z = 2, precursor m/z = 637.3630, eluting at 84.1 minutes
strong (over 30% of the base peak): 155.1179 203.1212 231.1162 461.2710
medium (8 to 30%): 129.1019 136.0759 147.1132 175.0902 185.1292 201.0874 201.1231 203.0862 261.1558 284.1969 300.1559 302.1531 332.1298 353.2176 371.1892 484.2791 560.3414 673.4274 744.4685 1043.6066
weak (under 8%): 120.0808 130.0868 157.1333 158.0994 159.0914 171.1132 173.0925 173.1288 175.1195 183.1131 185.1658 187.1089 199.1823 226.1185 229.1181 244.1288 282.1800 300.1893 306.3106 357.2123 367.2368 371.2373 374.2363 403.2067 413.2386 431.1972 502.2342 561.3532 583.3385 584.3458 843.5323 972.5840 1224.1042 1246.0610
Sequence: VMAEVAIVSLNK, 99%
Molecular formula: C56H100N14O17S
Calculated monoisotopic mass: 1272.7112 Da
Mass error: +0.2 ppm
Cleavages seen: 10 of 11
Source protein: Na(+)/H(+) exchanger (PMI3526, B4EWB9)
Taxon: Proteus mirabilis
Measured neutral mass: 1272.711 Da
Order not fixed by the main ion series: V1-M2
Marked peaks: y1 at 147.1132; y2 at 261.1558; y3 at 374.2363; y4 at 461.2710; y5 at 560.3414; y6 at 673.4274; y7 at 744.4685; y8 at 843.5323; y9 at 972.5840; y10 at 1043.6066; b2 at 231.1162; b3 at 302.1531; b4 at 431.1972; y1-18 at 129.1019; y1-17 at 130.0868; y2-17 at 244.1288; y3-17 at 357.2123; a2 at 203.1212; internal AI-28 at 157.1333; internal VA at 171.1132; internal AE-28 at 173.0925; internal SL-28 at 173.1288; internal MA-28 at 175.0902; internal SL-18 at 183.1131; internal AI at 185.1292; internal VS at 187.1089; internal AE at 201.0874; internal SL at 201.1231; internal MA at 203.0862; internal EV at 229.1181; internal VAI at 284.1969; internal AEV at 300.1559; internal MAE at 332.1298; internal EVAI at 413.2386

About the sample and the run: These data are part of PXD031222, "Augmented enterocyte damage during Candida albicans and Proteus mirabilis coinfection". The study covers Candida albicans and Proteus mirabilis HI4320. Experimental condition: strain: HI4320; medium: KBM cell culture medium; treatment: none (unconditioned medium); time: 5 h. The digest was prepared with trypsin. Instrument = Q Exactive HF.